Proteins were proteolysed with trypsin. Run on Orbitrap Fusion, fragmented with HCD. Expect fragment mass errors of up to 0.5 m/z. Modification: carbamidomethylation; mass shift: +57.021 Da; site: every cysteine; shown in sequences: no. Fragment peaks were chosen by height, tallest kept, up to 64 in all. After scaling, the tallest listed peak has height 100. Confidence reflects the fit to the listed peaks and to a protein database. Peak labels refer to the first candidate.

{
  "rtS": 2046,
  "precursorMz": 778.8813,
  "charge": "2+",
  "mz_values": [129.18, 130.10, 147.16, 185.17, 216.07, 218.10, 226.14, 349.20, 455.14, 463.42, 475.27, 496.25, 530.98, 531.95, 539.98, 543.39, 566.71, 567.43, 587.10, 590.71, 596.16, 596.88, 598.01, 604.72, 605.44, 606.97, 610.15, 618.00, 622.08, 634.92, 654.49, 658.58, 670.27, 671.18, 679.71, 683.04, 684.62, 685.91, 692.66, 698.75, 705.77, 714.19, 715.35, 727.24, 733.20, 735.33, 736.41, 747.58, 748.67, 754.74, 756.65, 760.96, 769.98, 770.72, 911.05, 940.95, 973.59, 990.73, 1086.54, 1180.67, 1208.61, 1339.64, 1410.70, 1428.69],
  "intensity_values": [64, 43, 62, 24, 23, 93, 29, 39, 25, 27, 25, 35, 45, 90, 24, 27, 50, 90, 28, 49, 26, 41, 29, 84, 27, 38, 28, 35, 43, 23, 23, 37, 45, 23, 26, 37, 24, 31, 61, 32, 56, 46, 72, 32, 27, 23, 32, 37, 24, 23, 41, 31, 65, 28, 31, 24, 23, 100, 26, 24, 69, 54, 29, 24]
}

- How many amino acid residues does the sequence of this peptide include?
  Residues: 13.

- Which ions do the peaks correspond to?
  {"y1-H2O": 129.18, "y1": 147.16, "y2": 218.10, "y3": 349.20, "y4": 496.25, "y5": 567.43, "y10++": 622.08, "parent-H2O++": 769.98, "parent-NH3++": 770.72, "y9": 1086.54, "b10": 1208.61, "b11": 1339.64, "b12": 1410.70}

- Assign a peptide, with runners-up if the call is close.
  1. AKDREQFDAFMAK [almost certain, 99%]